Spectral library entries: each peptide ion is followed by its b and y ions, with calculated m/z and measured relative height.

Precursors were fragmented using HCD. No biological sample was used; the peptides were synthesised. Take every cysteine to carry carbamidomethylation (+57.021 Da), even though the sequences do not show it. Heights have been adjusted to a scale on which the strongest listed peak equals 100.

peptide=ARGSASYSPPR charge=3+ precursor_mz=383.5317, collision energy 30
175.12 = 36 (y1)
185.12 = 23 (y3++)
228.15 = 3 (b2)
228.63 = 6 (y4++)
265.64 = 3 (b6++)
272.17 = 40 (y2)
369.22 = 100 (y3)
372.20 = 11 (b4)
390.69 = 1 (b8++)
443.24 = 31 (b5)
456.26 = 99 (y4)
530.27 = 80 (b6)
619.32 = 19 (y5)
693.33 = 29 (b7)
706.35 = 2 (y6)
780.36 = 2 (b8)

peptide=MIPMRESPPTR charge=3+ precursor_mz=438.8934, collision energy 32
175.12 = 7 (y1)
235.64 = 1 (y4++)
245.13 = 3 (b2)
276.17 = 1 (y2)
373.22 = 5 (y3)
421.73 = 2 (y7++)
470.27 = 4 (y4)
487.25 = 8 (y8++)
535.77 = 100 (y9++)
557.30 = 3 (y5)
592.32 = 4 (y10++)
686.35 = 3 (y6)
842.45 = 1 (y7)

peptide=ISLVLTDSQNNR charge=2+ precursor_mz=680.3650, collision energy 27
175.12 = 9 (y1)
201.12 = 43 (b2)
314.21 = 32 (b3)
403.20 = 10 (y3)
413.28 = 32 (b4)
618.30 = 30 (y5)
623.82 = 29 (y11++)
733.32 = 31 (y6)
834.37 = 88 (y7)
947.45 = 100 (y8)
1046.52 = 28 (y9)

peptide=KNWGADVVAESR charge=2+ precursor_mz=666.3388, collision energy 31
175.12 = 9 (y1)
243.15 = 21 (b2)
262.15 = 20 (y2)
391.19 = 6 (y3)
429.22 = 13 (b3)
462.23 = 22 (y4)
486.25 = 4 (b4)
545.27 = 3 (y10++)
557.28 = 5 (b5)
561.30 = 27 (y5)
602.29 = 4 (y11++)
660.37 = 43 (y6)
672.31 = 8 (b6)
771.38 = 4 (b7)
775.39 = 30 (y7)
846.43 = 25 (y8)
870.45 = 4 (b8)
903.45 = 100 (y9)
941.48 = 2 (b9)
1070.53 = 3 (b10)
1089.53 = 100 (y10)
1157.56 = 1 (b11)
1203.58 = 71 (y11)

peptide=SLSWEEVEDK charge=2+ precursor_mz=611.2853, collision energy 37
147.11 = 94 (y1)
201.12 = 100 (b2)
262.14 = 46 (y2)
288.16 = 13 (b3)
391.18 = 29 (y3)
490.25 = 49 (y4)
619.29 = 27 (y5)
748.34 = 39 (y6)
934.42 = 13 (y7)
1021.45 = 36 (y8)

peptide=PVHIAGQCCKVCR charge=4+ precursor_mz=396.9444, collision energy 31
175.12 = 34 (y1)
334.19 = 100 (b3)
434.22 = 50 (y3)
441.69 = 33 (y6++)
447.27 = 25 (b4)
534.23 = 86 (y8++)
562.31 = 23 (y4)
569.75 = 100 (y9++)
626.29 = 29 (y10++)
722.34 = 23 (y5)
882.37 = 50 (y6)